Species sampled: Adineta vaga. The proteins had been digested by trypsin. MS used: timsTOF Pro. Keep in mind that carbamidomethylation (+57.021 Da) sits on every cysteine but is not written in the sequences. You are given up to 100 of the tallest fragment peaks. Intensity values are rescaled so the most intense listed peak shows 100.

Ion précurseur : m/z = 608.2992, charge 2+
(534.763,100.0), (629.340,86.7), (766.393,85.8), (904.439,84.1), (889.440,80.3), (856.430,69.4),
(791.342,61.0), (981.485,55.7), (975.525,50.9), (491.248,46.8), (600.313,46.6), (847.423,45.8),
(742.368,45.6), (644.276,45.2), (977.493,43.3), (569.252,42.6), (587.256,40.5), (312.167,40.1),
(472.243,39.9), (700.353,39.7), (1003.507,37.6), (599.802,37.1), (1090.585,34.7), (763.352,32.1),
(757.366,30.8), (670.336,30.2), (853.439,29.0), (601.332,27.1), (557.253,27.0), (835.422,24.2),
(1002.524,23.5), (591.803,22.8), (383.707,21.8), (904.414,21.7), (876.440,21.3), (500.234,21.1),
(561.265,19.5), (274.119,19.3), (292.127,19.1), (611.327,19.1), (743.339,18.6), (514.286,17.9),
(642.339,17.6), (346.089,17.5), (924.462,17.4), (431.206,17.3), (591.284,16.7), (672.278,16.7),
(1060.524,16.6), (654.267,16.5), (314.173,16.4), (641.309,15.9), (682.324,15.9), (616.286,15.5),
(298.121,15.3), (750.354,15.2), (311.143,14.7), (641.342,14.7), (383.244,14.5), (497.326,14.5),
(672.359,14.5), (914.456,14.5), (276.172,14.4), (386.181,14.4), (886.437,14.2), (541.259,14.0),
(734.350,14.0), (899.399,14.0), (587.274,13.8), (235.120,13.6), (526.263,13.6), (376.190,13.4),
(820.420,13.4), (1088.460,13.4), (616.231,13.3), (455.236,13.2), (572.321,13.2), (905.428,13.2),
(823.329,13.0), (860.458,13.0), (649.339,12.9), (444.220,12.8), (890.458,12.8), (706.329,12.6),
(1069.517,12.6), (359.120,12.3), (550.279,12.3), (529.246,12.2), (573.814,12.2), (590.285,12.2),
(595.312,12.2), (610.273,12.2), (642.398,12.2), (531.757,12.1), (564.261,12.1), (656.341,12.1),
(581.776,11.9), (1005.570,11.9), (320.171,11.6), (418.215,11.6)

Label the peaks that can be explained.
{"y3 +VGH": 312.167, "y5 +FI": 572.321, "y6 +G": 629.340, "y7 +H": 766.393, "y7++": 383.707, "y8 +S": 853.439, "y9 +A": 924.462, "y10 +G": 981.485, "y10++": 491.248, "y11++ +S": 534.763, "b3 +FSG": 292.127, "b6 +ASH": 587.256, "b7 +G": 644.276, "b8 +F": 791.342, "b9 +I": 904.439, "b10 +V": 1003.507, "b11 +G": 1060.524, "y8-H2O": 835.422, "y8-H2O++": 418.215, "b3-H2O": 274.119, "b6-H2O": 569.252, "b9-H2O": 886.437, "a7": 616.286, "a8": 763.352, "a9": 876.440, "int(HGFI)": 455.236}

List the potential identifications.
FSGASHGFIVGH
Posterior probability: 0.99
Next best: none

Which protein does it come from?
dihydroxy-acid dehydratase (IlvD, A0A4Y5R903), residues 498 to 509; the same sequence is also encoded elsewhere (other genes: 9).

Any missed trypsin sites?
There are none.